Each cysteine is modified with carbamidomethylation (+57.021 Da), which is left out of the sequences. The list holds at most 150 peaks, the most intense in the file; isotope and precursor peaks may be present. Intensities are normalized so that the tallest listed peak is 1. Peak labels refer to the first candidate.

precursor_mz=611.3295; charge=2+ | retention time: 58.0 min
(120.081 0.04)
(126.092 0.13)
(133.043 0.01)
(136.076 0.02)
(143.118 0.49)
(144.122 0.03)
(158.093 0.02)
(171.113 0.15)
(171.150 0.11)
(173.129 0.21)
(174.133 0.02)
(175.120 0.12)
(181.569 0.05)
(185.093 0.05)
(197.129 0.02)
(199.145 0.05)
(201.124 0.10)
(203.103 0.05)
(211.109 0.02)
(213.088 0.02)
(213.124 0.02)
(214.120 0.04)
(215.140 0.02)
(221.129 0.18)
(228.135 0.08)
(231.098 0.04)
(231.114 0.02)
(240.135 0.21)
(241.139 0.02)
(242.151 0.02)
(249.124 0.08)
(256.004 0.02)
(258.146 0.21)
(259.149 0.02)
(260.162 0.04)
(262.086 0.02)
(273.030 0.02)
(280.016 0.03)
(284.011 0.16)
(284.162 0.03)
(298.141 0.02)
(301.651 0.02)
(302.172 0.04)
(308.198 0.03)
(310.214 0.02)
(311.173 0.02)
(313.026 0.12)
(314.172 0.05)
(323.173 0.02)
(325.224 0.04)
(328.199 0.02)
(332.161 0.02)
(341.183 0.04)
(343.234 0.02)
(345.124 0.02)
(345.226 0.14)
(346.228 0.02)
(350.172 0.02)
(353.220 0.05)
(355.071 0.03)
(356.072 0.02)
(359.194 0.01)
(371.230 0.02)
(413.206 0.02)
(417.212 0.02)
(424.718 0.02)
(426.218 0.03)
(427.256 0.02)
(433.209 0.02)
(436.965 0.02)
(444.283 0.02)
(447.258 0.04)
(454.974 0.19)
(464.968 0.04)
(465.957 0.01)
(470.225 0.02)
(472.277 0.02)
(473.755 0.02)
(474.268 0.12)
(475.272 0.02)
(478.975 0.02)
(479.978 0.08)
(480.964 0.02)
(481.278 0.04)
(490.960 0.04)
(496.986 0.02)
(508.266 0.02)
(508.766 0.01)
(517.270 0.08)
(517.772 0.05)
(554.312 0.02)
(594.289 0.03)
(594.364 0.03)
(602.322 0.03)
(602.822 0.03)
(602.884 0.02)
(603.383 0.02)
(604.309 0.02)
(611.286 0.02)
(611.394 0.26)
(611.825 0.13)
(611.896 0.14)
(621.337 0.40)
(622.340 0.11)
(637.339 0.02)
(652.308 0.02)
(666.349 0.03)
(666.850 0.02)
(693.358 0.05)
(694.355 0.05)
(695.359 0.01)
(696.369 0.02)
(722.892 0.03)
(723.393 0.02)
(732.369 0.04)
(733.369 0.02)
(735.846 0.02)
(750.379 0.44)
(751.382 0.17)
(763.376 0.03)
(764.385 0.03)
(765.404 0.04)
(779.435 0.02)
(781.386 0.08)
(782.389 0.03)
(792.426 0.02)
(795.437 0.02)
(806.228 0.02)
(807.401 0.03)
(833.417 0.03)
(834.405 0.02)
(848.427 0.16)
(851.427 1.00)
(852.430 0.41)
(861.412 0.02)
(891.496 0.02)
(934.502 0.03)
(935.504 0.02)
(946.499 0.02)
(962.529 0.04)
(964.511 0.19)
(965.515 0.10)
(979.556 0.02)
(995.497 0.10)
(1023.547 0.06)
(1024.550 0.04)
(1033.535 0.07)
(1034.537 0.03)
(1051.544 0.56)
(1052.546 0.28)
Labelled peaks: y1 +R (175.120); y2 +K(+42.01) (345.226); y3 +E (474.268); y4 +F (621.337); y5 +E (750.379); y6 +T (851.427); y6²⁺ (426.218); y7 +L (964.511); y8 +S (1051.544); b2 +GI (171.113); b3 +S (258.146); b4 +L (371.230); b5 +T (472.277); y1-NH3 (158.093); y2-NH3 (328.199); y4-NH3 (604.309); y5-H2O (732.369); y6-H2O (833.417); y6-NH3 (834.405); y6-H2O²⁺ (417.212); y7-H2O (946.499); y7-H2O²⁺ (473.755); y8-H2O (1033.535); y8-H2O²⁺ (517.270); b3-H2O (240.135); b4-H2O (353.220); a2 (143.118); a4 (343.234); a5 (444.283); prec-H2O²⁺ (602.322); internal-IS-CO (173.129); internal-LT-H2O (197.129); internal-IS (201.124); internal-TE-CO (203.103); internal-TE-H2O (213.088); internal-LT (215.140); internal-TE (231.098); internal-SLT-H2O (284.162); internal-SLT (302.172); Imm-F (120.081); Imm-K(ac)-NH3 (126.092); a2 13C (144.122); internal-IS-CO 13C (174.133); b3-H2O 13C (241.139); b3 13C (259.149); y2 13C (346.228); y3 13C (475.272); y8-H2O²⁺ 13C (517.772); prec-H2O²⁺ 13C (602.822); y4 13C (622.340); y5-H2O 13C (733.369); y5 13C (751.382); y6 13C (852.430); y7 13C (965.515); y8-H2O 13C (1034.537); y8 13C (1052.546)
What it could be:
#1 GISLTEFEK(+42.01)R, 99%
Modified residues: acetylation on K9; Chemical formula: C54H88N14O18; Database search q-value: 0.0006; Observed mass: 1220.644 Da

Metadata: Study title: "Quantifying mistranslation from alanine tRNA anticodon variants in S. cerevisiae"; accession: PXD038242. The sample was taken from Saccharomyces cerevisiae. Digest: trypsin. The peptide ions were fragmented by HCD; the mass spectrometer was Orbitrap Eclipse.